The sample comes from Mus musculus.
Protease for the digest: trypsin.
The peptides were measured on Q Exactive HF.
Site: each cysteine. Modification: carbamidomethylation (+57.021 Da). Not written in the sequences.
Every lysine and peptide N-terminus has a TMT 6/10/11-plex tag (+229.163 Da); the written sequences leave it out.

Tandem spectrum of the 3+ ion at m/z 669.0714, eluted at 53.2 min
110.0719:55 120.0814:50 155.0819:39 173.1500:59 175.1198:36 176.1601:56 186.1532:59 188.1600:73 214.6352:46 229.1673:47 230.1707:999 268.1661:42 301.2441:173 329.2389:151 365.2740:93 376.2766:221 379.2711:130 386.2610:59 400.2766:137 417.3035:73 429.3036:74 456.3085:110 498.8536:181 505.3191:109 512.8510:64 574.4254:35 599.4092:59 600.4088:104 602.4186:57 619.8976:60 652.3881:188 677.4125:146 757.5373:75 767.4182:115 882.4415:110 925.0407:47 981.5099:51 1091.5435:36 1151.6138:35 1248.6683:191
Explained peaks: y1 +K (376.2766) | y2 +E (505.3191) | y3 +F (652.3881) | y4 +D (767.4182) | y5 +D (882.4415) | y6 +V (981.5099) | y8 +GL (1151.6138) | y9 +P (1248.6683) | b1 +V (329.2389) | b2 +A (400.2766) | b3 +K (757.5373) | b3²⁺ (379.2711) | b5²⁺ +PG (456.3085) | b6²⁺ +L (512.8510) | b8²⁺ +VD (619.8976) | b9²⁺ +D (677.4125) | a1 (301.2441) | int. PG (155.0819) | int. PGL (268.1661) | int. AK (429.3036) | imm. F (120.0814) | intact tag (230.1707)
Sequences that fit: {"VAKPGLVDDFEK": "99%"}
Mods: only the fixed ones; Chemical formula: C84[13C]12H156N17[15N]3O25; Precursor error: +3.0 ppm; Matched intensity: 74%; Protein's organism: Mus musculus; Peptide ends: one end was not made by the enzyme